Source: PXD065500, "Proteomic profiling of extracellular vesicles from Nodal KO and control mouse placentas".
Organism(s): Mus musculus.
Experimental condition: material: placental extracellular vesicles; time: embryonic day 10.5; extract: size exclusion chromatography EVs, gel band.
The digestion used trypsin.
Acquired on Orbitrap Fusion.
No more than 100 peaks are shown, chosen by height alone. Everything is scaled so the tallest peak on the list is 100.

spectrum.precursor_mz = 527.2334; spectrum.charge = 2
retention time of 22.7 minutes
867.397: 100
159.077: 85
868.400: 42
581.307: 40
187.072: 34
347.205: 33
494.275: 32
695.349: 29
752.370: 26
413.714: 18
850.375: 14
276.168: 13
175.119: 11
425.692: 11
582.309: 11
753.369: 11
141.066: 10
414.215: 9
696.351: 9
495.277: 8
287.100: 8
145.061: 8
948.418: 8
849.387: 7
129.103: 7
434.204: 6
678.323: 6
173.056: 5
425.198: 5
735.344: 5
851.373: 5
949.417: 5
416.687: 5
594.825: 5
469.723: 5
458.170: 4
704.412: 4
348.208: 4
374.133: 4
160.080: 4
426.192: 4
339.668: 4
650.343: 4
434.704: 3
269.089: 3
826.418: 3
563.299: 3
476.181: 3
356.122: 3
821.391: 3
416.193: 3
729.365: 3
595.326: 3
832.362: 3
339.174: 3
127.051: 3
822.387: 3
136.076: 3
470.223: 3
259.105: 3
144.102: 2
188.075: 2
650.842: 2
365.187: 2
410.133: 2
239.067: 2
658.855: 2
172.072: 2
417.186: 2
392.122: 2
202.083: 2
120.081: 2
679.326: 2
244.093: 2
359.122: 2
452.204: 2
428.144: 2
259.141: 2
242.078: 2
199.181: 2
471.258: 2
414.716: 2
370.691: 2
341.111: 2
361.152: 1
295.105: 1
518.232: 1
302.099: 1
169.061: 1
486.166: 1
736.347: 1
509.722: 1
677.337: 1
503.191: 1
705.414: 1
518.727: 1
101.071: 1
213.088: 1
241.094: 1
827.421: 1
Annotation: nothing assigned
Possible sequences: unassigned